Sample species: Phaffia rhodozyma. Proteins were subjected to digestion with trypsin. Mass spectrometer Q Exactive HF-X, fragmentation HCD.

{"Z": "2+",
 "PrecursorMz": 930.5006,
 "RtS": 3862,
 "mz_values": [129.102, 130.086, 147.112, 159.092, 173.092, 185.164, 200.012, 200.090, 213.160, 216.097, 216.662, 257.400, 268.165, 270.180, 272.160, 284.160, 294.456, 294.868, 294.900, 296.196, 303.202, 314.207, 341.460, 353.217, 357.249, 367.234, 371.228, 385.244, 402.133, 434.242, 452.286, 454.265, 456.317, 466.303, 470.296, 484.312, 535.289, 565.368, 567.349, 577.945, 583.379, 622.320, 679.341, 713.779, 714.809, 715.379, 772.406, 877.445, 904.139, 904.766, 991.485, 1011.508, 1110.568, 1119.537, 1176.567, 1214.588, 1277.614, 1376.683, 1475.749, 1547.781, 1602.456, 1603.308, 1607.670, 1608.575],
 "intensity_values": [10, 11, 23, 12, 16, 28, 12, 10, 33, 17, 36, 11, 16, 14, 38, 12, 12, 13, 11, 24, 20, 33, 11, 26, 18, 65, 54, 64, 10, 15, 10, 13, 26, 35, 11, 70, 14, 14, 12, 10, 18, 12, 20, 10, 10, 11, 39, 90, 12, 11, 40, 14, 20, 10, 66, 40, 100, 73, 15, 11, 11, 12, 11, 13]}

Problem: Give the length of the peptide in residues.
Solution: Peptide length = 19 residues.

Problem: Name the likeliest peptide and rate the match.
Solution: VLTAVVTGQNPTGSTMGVK
Estimated confidence: 99%

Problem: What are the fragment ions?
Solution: y_1 +K at 147.112; y_3 +GV at 303.202; y_4 +M at 434.242; y_5 +T at 535.289; y_6 +S at 622.320; y_7 +G at 679.341; y_9 +PT at 877.445; y_10 +N at 991.485; y_11 +Q at 1119.537; y_12 +G at 1176.567; y_13 +T at 1277.614; y_14 +V at 1376.683; y_15 +V at 1475.749; b_2 +VL at 213.160; b_3 +T at 314.207; b_4 +A at 385.244; b_5 +V at 484.312; b_6 +V at 583.379; y_1-H2O at 129.102; y_1-NH3 at 130.086; b_3-H2O at 296.196; b_4-H2O at 367.234; b_5-H2O at 466.303; b_6-H2O at 565.368; a_2 at 185.164; a_4 at 357.249; a_5 at 456.317; int(TA) at 173.092; int(AVV) at 270.180; int(TAV) at 272.160; int(TAVV) at 371.228